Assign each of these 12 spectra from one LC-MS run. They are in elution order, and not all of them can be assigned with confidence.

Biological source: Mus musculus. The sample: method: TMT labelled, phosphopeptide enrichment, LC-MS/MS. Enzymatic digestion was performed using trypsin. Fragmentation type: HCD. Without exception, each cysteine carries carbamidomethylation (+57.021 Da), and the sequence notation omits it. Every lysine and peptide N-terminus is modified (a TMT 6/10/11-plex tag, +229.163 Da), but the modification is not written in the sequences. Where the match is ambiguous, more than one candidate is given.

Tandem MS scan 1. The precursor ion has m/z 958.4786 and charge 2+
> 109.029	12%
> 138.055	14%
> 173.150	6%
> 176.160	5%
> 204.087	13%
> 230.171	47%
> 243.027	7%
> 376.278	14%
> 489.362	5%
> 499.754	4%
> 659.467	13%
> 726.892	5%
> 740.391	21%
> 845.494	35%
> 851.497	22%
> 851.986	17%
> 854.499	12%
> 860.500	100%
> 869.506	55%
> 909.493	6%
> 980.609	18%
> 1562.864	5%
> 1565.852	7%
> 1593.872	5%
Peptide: S[Phospho]RESS[Phospho]PSHGLLK
Estimated confidence: tentative
Other possibilities: SRES[Phospho]S[Phospho]PSHGLLK, speculative; S[Phospho]RES[Phospho]SPSHGLLK, speculative
Positional isomers that this scan does not fully resolve.
Source protein: Deubiquitinating protein VCPIP1 (Vcpip1, Q8CDG3)
Peaks accounted for for the first candidate: y1 376.278; y2 489.362; y4 659.467; y7 980.609; precursor-H3PO4^2 909.493; tag ion 230.171

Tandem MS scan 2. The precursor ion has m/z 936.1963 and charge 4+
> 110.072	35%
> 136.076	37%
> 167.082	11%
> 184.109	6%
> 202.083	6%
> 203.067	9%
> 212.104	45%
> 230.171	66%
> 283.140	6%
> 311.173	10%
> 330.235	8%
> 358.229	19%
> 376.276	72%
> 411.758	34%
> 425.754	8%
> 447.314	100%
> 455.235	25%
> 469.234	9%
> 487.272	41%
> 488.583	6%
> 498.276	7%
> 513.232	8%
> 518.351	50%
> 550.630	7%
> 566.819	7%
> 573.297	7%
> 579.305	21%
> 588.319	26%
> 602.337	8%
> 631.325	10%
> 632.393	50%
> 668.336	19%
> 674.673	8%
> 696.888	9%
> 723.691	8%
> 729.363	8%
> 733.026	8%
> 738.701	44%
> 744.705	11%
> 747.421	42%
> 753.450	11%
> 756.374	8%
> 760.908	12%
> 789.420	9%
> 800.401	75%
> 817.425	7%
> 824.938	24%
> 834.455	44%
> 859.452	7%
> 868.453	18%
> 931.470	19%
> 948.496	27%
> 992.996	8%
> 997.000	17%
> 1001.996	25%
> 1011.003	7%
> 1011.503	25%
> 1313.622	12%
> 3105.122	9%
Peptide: QETPDHPKEGASSS[Phospho]EPNVSDYNSDNAAK
Estimated confidence: tentative
Other possibilities: QETPDHPKEGASS[Phospho]SEPNVSDYNSDNAAK, speculative; QETPDHPKEGAS[Phospho]SSEPNVSDYNSDNAAK, speculative
Positional isomers that this scan does not fully resolve.
Source protein: Diacylglycerol kinase gamma (Dgkg, Q91WG7)
Peaks accounted for for the first candidate: y1 376.276; y2 447.314; y3 518.351; y4 632.393; y5 747.421; y6 834.455; y7 948.496; y10 1313.622; b1 358.229; b2 487.272; b3 588.319; b5 800.401; b6^2 469.234; b9^2 760.908; b10^2 789.420; b11^2 824.938; b12^2 868.453; b12^3 579.305; y6-NH3 817.425; y7-NH3 931.470; b12-H2O^2 859.452; b15-H3PO4^2 1011.003; a1 330.235; int PN-CO 184.109; int NS 202.083; int SD 203.067; int PN 212.104; int PNV 311.173; int PNVSD 513.232; imm(H) 110.072; imm(Y) 136.076; tag ion 230.171

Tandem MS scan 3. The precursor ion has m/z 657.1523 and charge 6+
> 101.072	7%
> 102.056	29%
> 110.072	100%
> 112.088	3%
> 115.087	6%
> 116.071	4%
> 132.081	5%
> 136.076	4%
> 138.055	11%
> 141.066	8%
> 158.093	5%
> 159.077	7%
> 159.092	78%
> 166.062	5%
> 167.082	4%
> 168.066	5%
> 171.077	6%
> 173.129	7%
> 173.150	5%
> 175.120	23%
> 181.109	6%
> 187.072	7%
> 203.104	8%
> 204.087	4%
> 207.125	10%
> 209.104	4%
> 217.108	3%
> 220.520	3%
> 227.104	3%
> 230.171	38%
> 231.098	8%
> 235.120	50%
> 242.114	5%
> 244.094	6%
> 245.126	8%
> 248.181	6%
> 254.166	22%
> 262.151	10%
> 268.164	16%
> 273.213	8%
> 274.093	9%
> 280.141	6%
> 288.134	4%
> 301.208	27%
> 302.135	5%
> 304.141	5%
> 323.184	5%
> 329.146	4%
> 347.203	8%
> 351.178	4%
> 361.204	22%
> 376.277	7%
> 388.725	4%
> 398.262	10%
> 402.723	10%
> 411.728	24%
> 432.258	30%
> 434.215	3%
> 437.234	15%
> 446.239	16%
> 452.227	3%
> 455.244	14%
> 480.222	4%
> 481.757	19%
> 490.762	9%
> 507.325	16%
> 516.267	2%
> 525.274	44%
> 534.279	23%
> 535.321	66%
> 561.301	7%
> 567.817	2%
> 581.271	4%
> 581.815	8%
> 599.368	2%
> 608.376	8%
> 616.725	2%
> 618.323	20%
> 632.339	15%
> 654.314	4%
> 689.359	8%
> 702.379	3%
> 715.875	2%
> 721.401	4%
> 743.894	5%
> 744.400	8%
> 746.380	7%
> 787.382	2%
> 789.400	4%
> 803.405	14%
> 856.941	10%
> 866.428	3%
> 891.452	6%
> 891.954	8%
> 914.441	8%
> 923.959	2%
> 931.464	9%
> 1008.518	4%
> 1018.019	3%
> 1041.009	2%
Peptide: APHWTSAS[Phospho]LTEAAAHPHSPEM[Oxidation]KDQGGAGEGLSR
Estimated confidence: speculative
Other possibilities: APHWTS[Phospho]ASLTEAAAHPHSPEM[Oxidation]KDQGGAGEGLSR, speculative; APHWT[Phospho]SASLTEAAAHPHSPEM[Oxidation]KDQGGAGEGLSR, speculative; APHWTSASLTEAAAHPHS[Phospho]PEM[Oxidation]KDQGGAGEGLSR, speculative
Positional isomers that this scan does not fully resolve.
Source protein: Microtubule-associated protein 2 (Map2, P20357)
Peaks accounted for for the first candidate: y1 175.120; y2 262.151; y4 432.258; y5 561.301; y6 618.323; y7 689.359; y8 746.380; y9 803.405; y10 931.464; y12^2 702.379; b1 301.208; b2 398.262; b3 535.321; b3^2 268.164; b4 721.401; b4^2 361.204; b5^2 411.728; b6^2 455.244; b7^2 490.762; y1-NH3 158.093; y2-NH3 245.126; y10-NH3 914.441; y18-NH3^2 1041.009; b5-H2O^2 402.723; b6-H2O^2 446.239; b7-H2O^2 481.757; b8-H3PO4^2 525.274; b9-H3PO4^2 581.815; b10-H3PO4^2 632.339; a1 273.213; a3 507.325; precursor-NH3^6 654.314; int SA-H2O 141.066; int SA 159.077; int AH-CO 181.109; int GE 187.072; int TE-CO 203.104; int PH-CO 207.125; int AH 209.104; int PE 227.104; int TE 231.098; int PH 235.120; int DQ 244.094; int AAH 280.141; int WT 288.134; int TEA 302.135; int AAAH 351.178; imm(Q) 101.072; imm(E) 102.056; imm(H) 110.072; imm(R-NH3) 112.088; imm(W) 159.092; tag ion 230.171

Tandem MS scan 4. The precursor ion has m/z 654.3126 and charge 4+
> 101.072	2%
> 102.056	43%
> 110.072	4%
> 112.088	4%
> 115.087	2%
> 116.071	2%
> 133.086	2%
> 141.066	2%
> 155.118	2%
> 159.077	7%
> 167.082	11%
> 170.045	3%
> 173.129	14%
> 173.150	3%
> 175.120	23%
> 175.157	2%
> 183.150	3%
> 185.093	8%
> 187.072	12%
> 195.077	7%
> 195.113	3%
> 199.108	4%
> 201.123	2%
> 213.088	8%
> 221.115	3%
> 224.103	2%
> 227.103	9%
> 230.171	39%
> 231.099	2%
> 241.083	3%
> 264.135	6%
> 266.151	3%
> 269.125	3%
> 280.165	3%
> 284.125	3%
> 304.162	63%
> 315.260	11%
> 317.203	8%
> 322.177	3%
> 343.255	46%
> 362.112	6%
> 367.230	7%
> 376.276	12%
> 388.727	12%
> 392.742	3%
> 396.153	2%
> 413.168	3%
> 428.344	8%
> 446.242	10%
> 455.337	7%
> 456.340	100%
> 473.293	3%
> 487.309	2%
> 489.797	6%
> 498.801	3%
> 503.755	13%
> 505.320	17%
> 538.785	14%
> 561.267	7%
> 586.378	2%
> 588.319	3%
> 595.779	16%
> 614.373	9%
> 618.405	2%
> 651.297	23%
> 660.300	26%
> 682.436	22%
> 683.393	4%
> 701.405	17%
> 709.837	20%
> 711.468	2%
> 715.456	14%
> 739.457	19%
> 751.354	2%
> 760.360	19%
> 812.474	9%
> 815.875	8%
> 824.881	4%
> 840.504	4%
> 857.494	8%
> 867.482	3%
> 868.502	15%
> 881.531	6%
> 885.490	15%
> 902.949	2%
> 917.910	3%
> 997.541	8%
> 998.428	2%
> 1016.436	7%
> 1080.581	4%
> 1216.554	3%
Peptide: LLPEGEETVES[Phospho]DDDKDER
Estimated confidence: firm
Modifications: phosphorylation on S11 | Source protein: UPF0690 protein C1orf52 homolog (Q9CWU4)
Peaks accounted for: y1 175.120; y2 304.162; y4^2 388.727; y5^2 446.242; y6^2 503.755; y7^2 561.267; b1 343.255; b2 456.340; b4 682.436; b5 739.457; b6 868.502; b7 997.541; y8-H3PO4^2 595.779; y9-H3PO4^2 660.300; y10-H3PO4^2 709.837; y11-H3PO4^2 760.360; y12-H3PO4^2 824.881; y14-H3PO4^2 917.910; b8-H2O 1080.581; a1 315.260; a2 428.344; a6 840.504; int EG-CO 159.077; int TV-CO 173.129; int EG 187.072; int PE-CO 199.108; int TV 201.123; int ET-H2O 213.088; int PE 227.103; int ET 231.099; int PEG 284.125; int PEGE 413.168; int DK 473.293; int DDK 588.319; imm(E) 102.056; imm(R-NH3) 112.088; tag ion 230.171

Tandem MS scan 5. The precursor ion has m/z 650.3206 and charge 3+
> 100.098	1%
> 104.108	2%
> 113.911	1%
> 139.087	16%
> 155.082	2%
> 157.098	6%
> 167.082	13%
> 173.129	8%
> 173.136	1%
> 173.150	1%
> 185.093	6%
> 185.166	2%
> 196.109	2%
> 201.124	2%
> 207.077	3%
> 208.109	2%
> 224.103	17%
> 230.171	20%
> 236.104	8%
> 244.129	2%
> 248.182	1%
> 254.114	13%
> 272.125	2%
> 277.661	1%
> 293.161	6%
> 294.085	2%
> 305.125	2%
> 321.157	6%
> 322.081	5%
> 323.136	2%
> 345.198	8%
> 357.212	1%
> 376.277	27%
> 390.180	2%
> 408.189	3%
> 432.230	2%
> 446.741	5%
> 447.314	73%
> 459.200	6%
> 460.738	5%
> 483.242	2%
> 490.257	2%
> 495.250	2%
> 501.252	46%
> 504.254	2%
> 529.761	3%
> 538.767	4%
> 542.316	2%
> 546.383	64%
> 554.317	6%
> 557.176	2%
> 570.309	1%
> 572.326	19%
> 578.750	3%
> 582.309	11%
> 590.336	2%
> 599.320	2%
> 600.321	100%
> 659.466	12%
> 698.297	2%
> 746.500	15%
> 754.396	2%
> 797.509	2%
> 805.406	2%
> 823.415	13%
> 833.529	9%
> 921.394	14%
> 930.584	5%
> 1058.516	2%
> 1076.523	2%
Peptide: DSS[Phospho]VPGS[Phospho]PSSIVAK
Estimated confidence: firm
Modifications: phosphorylation on S3 and phosphorylation on S7 | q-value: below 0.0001 | Source protein: Dematin (Dmtn, Q9WV69)
Peaks accounted for: y1 376.277; y2 447.314; y3 546.383; y4 659.466; y5 746.500; y6 833.529; y7 930.584; b1 345.198; b2 432.230; b4 698.297; b3-H3PO4 501.252; b4-H3PO4 600.321; b6-H3PO4 754.396; b7-H3PO4 921.394; int PG 155.082; int PS-CO 157.098; int PS-H2O 167.082; int SI-CO 173.129; int PS 185.093; int SI 201.124; int PSS-H2O 254.114; int PSS 272.125; int PGS[Phospho] 322.081; tag ion 230.171

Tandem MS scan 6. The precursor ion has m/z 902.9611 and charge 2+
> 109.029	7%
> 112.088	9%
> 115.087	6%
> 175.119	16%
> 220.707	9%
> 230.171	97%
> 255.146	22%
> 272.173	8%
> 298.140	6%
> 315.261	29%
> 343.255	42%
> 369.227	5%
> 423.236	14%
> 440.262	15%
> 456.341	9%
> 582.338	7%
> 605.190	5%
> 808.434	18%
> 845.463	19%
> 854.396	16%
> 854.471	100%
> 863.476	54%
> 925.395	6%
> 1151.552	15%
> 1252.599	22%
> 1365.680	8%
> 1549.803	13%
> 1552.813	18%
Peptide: ILTGS[Phospho]SEPEAAPAPR
Estimated confidence: speculative
Other possibilities: ILT[Phospho]GSSEPEAAPAPR, speculative; ILTGSS[Phospho]EPEAAPAPR, speculative
Positional isomers that this scan does not fully resolve.
Source protein: ProSAAS (Pcsk1n, Q9QXV0)
Peaks accounted for for the first candidate: y1 175.119; y2 272.173; y4 440.262; y6 582.338; y8 808.434; b1 343.255; b2 456.341; y2-NH3 255.146; y4-NH3 423.236; a1 315.261; int PEA 298.140; imm(R-NH3) 112.088; tag ion 230.171

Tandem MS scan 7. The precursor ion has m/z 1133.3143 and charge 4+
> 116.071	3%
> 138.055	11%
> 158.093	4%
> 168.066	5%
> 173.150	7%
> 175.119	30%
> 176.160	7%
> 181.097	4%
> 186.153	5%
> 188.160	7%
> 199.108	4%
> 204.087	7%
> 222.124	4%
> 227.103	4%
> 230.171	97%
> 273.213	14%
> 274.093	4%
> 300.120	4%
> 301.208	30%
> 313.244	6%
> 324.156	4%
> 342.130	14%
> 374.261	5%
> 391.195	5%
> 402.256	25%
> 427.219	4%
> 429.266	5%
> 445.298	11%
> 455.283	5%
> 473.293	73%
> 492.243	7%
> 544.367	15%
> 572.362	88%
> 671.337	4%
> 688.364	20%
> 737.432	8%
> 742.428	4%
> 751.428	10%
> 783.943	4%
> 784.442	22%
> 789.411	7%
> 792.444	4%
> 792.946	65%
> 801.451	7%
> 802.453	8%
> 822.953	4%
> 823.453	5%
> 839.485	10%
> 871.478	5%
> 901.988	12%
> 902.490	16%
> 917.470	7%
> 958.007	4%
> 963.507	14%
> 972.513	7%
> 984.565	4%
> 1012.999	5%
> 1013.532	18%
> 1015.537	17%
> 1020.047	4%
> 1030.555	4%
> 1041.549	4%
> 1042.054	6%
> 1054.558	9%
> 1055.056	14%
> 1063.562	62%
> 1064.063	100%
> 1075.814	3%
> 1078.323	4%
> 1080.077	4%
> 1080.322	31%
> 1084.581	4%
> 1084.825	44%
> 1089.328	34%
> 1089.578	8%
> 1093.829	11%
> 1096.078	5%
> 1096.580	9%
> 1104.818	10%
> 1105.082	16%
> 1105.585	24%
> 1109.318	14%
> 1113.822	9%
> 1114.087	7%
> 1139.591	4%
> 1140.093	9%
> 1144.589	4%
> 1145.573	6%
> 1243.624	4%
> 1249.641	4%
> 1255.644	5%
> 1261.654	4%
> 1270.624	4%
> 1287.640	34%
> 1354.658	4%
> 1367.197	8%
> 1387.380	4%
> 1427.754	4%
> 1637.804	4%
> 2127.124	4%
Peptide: ATAVPDSLCKT[Phospho]PEDIST[Phospho]PPEGTKPCLQTPVTSER
Estimated confidence: fair
Other possibilities: ATAVPDSLCKT[Phospho]PEDIS[Phospho]TPPEGTKPCLQTPVTSER, speculative
Positional isomers that this scan does not fully resolve.
Source protein: Ankyrin-2 (Ank2, Q8C8R3)
Peaks accounted for for the first candidate: y1 175.119; y3 391.195; y4 492.243; y6 688.364; y7 789.411; y8 917.470; y9 1030.555; y11 1287.640; y12^2 822.953; y14^2 901.988; y17^2 1063.562; b1 301.208; b2 402.256; b3 473.293; b4 572.362; b6 784.442; b7 871.478; b8 984.565; b9 1144.589; b10^2 751.428; y1-NH3 158.093; y6-NH3 671.337; y9-NH3 1013.532; y11-NH3 1270.624; y17-H2O^2 1054.558; y17-NH3^2 1055.056; y18-H3PO4^2 1105.082; b3-H2O 455.283; b10-H2O^2 742.428; b11-H3PO4^2 792.946; b14-H3PO4^2 963.507; b15-H3PO4^2 1020.047; a1 273.213; a2 374.261; a3 445.298; a4 544.367; int TP-H2O 181.097; int TP 199.108; int PE 227.103; int PDS 300.120; int PPE 324.156; int PED 342.130; int PPEGTK 839.485; tag ion 230.171; y12^2 isotope 823.453; y14^2 isotope 902.490; y17^2 isotope 1064.063; y18-H3PO4^2 isotope 1105.585

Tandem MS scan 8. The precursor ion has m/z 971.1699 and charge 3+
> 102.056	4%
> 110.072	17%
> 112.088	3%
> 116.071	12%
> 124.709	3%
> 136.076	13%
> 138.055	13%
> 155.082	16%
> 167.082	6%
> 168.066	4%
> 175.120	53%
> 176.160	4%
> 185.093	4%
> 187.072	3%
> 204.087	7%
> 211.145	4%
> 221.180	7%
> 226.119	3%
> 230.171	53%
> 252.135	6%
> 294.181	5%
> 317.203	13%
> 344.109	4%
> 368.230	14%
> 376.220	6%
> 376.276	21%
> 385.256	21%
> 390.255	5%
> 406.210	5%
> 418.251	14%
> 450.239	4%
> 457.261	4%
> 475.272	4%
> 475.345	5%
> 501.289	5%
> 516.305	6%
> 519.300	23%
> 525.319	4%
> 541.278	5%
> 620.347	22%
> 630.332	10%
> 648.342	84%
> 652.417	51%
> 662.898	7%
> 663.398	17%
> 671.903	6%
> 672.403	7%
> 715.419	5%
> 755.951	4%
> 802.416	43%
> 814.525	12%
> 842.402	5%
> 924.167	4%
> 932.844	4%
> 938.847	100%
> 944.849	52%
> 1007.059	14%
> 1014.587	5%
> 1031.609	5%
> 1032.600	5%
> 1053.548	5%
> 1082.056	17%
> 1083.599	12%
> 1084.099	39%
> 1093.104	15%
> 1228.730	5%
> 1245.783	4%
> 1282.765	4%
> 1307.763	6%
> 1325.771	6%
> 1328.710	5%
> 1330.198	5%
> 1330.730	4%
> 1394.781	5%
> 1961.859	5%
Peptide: STTEPGPPGYSVS[Phospho]PPVPGRSPGLPIR
Estimated confidence: tentative
Other possibilities: STTEPGPPGYS[Phospho]VSPPVPGRSPGLPIR, speculative
Positional isomers that this scan does not fully resolve.
Source protein: Hepatic and glial cell adhesion molecule (Hepacam, Q640R3)
Peaks accounted for for the first candidate: y1 175.120; y3 385.256; y6 652.417; y10^2 525.319; y13^2 671.903; b1 317.203; b2 418.251; b3 519.300; b4 648.342; b6 802.416; b9 1053.548; y3-NH3 368.230; y10-H2O 1031.609; y10-NH3 1032.600; y12-NH3 1228.730; y13-NH3 1325.771; y13-H2O^2 662.898; y15-H3PO4^2 755.951; y22-H3PO4^2 1083.599; b3-H2O 501.289; b4-H2O 630.332; a2 390.255; a4 620.347; int PG 155.082; int SP-H2O 167.082; int SP 185.093; int LP 211.145; int PGP 252.135; int PPV 294.181; int PGPPG 406.210; imm(E) 102.056; imm(R-NH3) 112.088; imm(Y) 136.076; tag ion 230.171; y13^2 isotope 672.403

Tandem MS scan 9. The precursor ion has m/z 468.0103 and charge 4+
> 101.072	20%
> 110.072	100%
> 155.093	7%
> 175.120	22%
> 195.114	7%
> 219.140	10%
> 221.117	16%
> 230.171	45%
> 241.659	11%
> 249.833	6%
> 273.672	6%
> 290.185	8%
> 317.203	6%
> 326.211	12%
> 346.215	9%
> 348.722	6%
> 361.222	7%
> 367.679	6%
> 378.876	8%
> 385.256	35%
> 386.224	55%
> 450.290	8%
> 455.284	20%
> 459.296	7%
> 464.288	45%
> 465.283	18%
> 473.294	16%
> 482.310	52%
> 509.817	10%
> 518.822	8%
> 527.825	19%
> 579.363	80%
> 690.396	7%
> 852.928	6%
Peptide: SS[Phospho]PSKHQPPPIR
Estimated confidence: good
Modifications: phosphorylation on S2 | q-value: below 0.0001 | Source protein: Dihydropyrimidinase-related protein 1 (Crmp1, P97427)
Peaks accounted for: y1 175.120; y3 385.256; y4 482.310; y4^2 241.659; y5 579.363; y5^2 290.185; b1 317.203; y4-NH3 465.283; y6-NH3 690.396; b2-H3PO4 386.224; b5-H3PO4^2 464.288; int PP 195.114; imm(Q) 101.072; imm(H) 110.072; tag ion 230.171

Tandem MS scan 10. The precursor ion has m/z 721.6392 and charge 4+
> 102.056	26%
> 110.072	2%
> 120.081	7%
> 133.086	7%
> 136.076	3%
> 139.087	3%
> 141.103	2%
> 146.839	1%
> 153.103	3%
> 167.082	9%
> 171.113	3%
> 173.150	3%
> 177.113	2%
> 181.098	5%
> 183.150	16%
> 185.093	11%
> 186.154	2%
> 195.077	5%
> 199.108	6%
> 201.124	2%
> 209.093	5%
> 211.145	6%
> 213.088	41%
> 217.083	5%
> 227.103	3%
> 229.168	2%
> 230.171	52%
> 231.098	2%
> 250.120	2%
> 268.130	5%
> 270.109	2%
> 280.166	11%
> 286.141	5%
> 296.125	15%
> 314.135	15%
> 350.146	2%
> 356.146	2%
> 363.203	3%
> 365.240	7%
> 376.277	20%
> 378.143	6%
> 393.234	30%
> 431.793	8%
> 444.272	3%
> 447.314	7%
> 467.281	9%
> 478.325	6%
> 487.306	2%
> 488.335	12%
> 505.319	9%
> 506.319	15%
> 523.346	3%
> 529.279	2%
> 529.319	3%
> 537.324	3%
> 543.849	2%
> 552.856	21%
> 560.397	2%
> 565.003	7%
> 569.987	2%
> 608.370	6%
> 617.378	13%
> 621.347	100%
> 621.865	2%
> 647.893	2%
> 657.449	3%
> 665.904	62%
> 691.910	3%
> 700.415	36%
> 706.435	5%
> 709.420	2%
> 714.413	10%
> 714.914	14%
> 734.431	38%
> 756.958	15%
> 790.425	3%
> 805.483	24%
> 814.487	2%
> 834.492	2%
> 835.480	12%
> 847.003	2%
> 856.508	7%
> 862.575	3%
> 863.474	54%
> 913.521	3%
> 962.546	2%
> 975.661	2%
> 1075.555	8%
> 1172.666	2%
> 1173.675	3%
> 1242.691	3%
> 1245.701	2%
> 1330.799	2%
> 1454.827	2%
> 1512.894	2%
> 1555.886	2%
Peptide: YIDLEPDTPLS[Phospho]PEELKEK
Estimated confidence: firm
Modifications: phosphorylation on S11 | Source protein: Pleckstrin homology domain-containing family A member 6 (Plekha6, Q7TQG1)
Peaks accounted for: y1 376.277; y2 505.319; y3 862.575; y3^2 431.793; y4 975.661; y4^2 488.335; y5^2 552.856; y6^2 617.378; y7 1330.799; y7^2 665.904; y7^3 444.272; y10^3 569.987; b1 393.234; b2 506.319; b3 621.347; b4 734.431; b5 863.474; b7 1075.555; y2-H2O 487.306; y5-H2O^2 543.849; y6-H2O^2 608.370; y8-H3PO4^2 700.415; y9-H3PO4^2 756.958; y10-H3PO4^2 805.483; y12-H3PO4^2 913.521; a1 365.240; a2 478.325; a4 706.435; a5 835.480; int TP-CO 171.113; int TP-H2O 181.098; int PL-CO 183.150; int PD-CO 185.093; int TP 199.108; int EP-H2O 209.093; int PL 211.145; int PD 213.088; int DT 217.083; int EP 227.103; int PDT-H2O 296.125; int PDT 314.135; int PEE 356.146; int PLS[Phospho] 378.143; imm(E) 102.056; imm(Y) 136.076; tag ion 230.171

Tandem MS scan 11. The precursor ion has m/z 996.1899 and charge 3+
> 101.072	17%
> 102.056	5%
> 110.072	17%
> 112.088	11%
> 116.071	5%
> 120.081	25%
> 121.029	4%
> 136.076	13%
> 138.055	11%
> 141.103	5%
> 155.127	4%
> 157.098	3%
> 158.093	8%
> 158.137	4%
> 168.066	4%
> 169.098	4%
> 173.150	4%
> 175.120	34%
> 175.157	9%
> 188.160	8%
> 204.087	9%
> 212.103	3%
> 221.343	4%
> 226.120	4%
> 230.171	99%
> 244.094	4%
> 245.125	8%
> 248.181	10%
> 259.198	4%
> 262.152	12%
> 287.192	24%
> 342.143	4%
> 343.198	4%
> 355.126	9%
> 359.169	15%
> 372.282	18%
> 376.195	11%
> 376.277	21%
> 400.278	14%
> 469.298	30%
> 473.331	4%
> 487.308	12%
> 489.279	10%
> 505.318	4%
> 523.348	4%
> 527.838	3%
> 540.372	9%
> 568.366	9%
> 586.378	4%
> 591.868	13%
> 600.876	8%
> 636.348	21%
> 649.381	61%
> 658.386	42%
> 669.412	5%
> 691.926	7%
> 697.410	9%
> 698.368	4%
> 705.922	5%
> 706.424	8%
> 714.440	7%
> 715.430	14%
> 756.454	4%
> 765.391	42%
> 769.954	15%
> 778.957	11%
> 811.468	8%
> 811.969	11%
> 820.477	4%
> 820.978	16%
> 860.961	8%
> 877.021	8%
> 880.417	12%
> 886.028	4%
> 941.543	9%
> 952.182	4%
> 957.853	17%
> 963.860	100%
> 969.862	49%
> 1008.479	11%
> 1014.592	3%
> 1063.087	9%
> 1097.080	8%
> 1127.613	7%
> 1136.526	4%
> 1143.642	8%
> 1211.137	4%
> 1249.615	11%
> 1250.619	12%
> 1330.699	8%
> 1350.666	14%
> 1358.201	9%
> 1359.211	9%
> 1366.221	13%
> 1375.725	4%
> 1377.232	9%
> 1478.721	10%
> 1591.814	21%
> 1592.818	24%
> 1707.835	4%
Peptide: GLS[Phospho]VEKQDLQTLQQDEFLNSR
Estimated confidence: firm
Modifications: phosphorylation on S3 | Source protein: Aftiphilin (Aftph, Q80WT5)
Peaks accounted for: y1 175.120; y2 262.152; y3 376.195; y4 489.279; y5 636.348; y6 765.391; y7 880.417; y8 1008.479; y9 1136.526; y10 1249.615; y11 1350.666; y12 1478.721; y13 1591.814; b1 287.192; b2 400.278; b8^2 698.368; y1-NH3 158.093; y2-NH3 245.125; y3-NH3 359.169; b3-H3PO4 469.298; b4-H3PO4 568.366; b5-H3PO4 697.410; b6-H3PO4^2 527.838; b7-H3PO4^2 591.868; b8-H3PO4^2 649.381; b9-H3PO4^2 705.922; b10-H3PO4^2 769.954; b11-H3PO4^2 820.477; b11-NH3^2 860.961; b12-H3PO4^2 877.021; a1 259.198; a2 372.282; int LQT 343.198; int VEK 586.378; int VEKQ 714.440; imm(Q) 101.072; imm(E) 102.056; imm(R-NH3) 112.088; imm(F) 120.081; tag ion 230.171; b9-H3PO4^2 isotope 706.424; y10 isotope 1250.619; y13 isotope 1592.818

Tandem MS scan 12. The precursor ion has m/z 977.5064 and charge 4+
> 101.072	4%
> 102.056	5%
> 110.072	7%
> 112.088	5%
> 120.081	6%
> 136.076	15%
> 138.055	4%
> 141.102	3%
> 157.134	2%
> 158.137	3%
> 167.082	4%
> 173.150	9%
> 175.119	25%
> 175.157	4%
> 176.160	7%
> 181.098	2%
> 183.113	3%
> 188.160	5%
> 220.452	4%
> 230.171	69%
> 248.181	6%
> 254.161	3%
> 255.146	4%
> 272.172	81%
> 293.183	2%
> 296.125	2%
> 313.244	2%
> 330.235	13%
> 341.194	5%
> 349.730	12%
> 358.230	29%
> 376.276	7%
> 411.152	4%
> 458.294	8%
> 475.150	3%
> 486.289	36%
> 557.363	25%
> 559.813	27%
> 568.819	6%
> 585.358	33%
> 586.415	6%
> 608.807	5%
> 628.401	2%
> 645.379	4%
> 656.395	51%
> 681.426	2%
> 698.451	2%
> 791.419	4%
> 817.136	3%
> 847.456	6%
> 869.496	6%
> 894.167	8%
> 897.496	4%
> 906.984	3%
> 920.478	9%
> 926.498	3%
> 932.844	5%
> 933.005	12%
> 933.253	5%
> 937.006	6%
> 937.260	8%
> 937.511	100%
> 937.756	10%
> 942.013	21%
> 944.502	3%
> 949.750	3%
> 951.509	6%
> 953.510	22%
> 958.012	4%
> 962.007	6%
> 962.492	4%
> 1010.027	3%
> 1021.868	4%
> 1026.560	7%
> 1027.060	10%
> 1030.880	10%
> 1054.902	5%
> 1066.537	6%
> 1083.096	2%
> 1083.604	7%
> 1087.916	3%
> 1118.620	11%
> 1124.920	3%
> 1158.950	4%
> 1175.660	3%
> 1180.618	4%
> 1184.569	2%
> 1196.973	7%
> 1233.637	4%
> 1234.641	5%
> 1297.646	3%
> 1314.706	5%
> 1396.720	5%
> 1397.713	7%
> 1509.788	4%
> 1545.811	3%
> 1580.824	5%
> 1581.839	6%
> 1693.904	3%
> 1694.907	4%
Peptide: QQVAPM[Oxidation]DDETGKELVLALYDYQEKS[Phospho]PR
Estimated confidence: firm
Modifications: oxidation on M6 and phosphorylation on S25 | Source protein: Spectrin alpha chain, non-erythrocytic 1 (Sptan1, P16546)
Peaks accounted for: y1 175.119; y2 272.172; y7^2 608.807; y19^3 926.498; b1 358.230; b2 486.289; b3 585.358; b4 656.395; y2-H2O 254.161; y2-NH3 255.146; y3-H3PO4 341.194; y4-H3PO4 698.451; y4-H3PO4^2 349.730; y7-H3PO4 1118.620; y7-H3PO4^2 559.813; y8-H3PO4 1233.637; y9-H3PO4 1396.720; y10-H3PO4 1509.788; y11-H3PO4 1580.824; y12-H3PO4 1693.904; y12-H3PO4^2 847.456; b7-CH4SO 951.509; b8-CH4SO 1066.537; a1 330.235; a2 458.294; a3 557.363; a4 628.401; int PM[Oxidation]DD 475.150; int ETGK 645.379; imm(Q) 101.072; imm(E) 102.056; imm(R-NH3) 112.088; imm(Y) 136.076; tag ion 230.171; y8-H3PO4 isotope 1234.641; y9-H3PO4 isotope 1397.713; y11-H3PO4 isotope 1581.839; y12-H3PO4 isotope 1694.907